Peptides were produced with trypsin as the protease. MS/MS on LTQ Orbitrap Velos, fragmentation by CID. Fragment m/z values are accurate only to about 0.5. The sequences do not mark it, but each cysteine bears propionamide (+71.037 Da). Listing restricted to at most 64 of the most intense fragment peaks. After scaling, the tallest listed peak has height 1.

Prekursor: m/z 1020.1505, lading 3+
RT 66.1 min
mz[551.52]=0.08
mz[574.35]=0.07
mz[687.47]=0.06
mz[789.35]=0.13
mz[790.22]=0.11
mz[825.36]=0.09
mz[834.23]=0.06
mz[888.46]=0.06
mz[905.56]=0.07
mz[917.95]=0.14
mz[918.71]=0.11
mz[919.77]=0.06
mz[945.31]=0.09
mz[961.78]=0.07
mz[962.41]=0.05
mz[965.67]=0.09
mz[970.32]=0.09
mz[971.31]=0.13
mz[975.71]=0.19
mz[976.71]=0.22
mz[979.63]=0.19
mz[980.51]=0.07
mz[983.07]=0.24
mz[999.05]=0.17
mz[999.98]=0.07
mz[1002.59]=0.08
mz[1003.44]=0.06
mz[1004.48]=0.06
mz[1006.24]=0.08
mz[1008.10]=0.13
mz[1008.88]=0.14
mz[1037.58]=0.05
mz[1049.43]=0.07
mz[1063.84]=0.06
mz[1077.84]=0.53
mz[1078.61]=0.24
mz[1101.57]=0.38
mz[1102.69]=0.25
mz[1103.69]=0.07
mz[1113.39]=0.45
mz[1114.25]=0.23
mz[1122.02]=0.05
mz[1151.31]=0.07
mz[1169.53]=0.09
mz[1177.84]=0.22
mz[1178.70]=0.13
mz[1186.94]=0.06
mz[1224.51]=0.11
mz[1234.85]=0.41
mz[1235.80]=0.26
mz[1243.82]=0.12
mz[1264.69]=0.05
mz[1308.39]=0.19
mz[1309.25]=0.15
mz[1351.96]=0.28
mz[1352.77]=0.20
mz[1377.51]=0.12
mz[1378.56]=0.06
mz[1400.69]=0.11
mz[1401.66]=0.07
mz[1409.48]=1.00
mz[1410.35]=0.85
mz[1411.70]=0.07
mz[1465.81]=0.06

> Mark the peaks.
{"y6": 574.35, "y7": 687.47, "y11": 1101.57, "y11^2": 551.52, "y12": 1264.69, "y15^2": 789.35, "y17^2": 917.95, "y18^2": 975.71, "y20^2": 1077.84, "y21^2": 1113.39, "y23^2": 1234.85, "y24^2": 1308.39, "y25^2": 1351.96, "y26^2": 1409.48, "b8": 905.56, "b9": 962.41, "b11": 1224.51, "b17^2": 979.63, "b8-NH3": 888.46, "b9-NH3": 945.31, "y22^2 or b21-H2O^2": 1177.84, "y11+i": 1102.69}

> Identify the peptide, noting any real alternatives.
IQDSFNEAGFDWAGQKYPAM(+15.99)VLPGMAAK (90%); alternatively IQDSFNEAGFDWAGQKYPAMVLPGM(+15.99)AAK (5%)
Positional isomers that this scan does not fully resolve.